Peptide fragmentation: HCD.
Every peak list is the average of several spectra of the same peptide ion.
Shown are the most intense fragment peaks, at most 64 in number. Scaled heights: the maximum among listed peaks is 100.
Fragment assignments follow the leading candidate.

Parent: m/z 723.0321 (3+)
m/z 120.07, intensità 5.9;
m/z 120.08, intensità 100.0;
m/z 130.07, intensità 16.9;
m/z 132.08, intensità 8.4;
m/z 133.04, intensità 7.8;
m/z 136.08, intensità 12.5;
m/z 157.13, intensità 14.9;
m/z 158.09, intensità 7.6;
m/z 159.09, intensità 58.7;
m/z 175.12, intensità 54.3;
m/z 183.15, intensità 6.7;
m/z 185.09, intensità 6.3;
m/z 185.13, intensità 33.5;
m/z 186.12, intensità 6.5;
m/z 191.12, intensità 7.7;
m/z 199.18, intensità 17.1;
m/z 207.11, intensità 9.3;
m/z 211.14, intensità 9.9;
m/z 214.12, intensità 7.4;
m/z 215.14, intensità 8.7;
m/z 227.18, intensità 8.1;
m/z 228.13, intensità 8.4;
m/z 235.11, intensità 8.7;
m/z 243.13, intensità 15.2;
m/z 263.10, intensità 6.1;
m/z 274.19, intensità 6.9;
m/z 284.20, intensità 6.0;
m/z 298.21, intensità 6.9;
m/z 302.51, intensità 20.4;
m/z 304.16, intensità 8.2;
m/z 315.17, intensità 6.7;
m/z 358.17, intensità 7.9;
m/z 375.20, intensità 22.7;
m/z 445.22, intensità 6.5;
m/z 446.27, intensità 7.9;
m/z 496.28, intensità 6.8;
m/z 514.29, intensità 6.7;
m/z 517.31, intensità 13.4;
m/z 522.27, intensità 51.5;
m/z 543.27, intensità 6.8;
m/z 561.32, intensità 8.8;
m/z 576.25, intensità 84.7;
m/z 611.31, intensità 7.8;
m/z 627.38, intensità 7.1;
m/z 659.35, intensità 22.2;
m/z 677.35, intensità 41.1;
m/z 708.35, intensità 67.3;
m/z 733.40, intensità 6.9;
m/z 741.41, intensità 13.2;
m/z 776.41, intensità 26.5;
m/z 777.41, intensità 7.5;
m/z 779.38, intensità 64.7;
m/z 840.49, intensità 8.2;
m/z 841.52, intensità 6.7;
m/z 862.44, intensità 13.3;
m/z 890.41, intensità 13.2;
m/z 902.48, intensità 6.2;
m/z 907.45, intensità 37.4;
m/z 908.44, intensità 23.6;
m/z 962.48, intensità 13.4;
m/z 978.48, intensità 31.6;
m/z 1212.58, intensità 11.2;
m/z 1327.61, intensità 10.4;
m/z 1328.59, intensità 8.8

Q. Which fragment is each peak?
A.
y1 175.12
y2 304.16
y3 375.20
y4 522.27
y5 708.35
y6 779.38
y7 907.45
y8 978.48
y10 1212.58
y11 1327.61
b2 185.13
b3 298.21
b5 514.29
b7 741.41
b8 840.49
y1-NH3 158.09
y3-NH3 358.17
y7-NH3 890.41
y7-H2O^2 445.22
b5-H2O 496.28
a2 157.13
int. NV-CO 186.12
int. SF-CO 207.11
int. NV 214.12
int. LE-CO 215.14
int. LN 228.13
int. SF 235.11
int. LE 243.13
int. SLN 315.17
imm. F 120.08
imm. W 159.09
y7 M+1 908.44

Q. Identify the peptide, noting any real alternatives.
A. IALESLNVDSFAQAWFAER, 0.99

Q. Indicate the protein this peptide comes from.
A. Uncharacterized protein YdhS (ydhS, P77148), residues 303 to 321.